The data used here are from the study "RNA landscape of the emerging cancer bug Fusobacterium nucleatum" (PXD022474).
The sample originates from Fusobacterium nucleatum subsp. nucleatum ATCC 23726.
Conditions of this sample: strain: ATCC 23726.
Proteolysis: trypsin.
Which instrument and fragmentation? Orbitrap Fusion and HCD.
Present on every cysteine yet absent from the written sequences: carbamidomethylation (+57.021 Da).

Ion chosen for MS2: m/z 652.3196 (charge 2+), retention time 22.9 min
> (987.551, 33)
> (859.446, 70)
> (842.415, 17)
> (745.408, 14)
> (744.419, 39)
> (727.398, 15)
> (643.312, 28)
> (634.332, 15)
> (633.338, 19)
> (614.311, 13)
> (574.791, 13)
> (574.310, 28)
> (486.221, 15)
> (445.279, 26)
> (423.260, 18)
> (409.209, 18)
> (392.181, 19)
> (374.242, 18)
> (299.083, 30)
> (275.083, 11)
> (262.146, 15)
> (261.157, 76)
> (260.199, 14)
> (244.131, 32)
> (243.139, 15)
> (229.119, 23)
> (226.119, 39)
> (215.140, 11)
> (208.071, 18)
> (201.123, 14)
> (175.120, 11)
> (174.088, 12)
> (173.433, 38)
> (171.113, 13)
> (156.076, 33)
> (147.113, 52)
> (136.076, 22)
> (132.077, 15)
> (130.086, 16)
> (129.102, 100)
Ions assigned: 129.102 is y1-18, 130.086 is y1-17, 147.113 is y1, 171.113 is internal GL, 244.131 is y2-17, 261.157 is y2, 299.083 is b2-18, 374.242 is y3, 445.279 is y4, 574.310 is y5, 643.312 is parent-18(2+), 727.398 is y7-17, 744.419 is y7, 842.415 is y8-17, 859.446 is y8, 987.551 is y9
Plausible peptides:
1. [+42.0106]-NCKDGLEALNK (confidence 90%)
Chemical formula: C53H90N16O20S | Calculated mass: 1302.6238 Da | Backbone bonds with an ion: 8 of 10 | Species: Fusobacterium nucleatum | Precursor neutral mass: 1302.625 Da | Order not fixed by the main ion series: N1-C2, G5-L6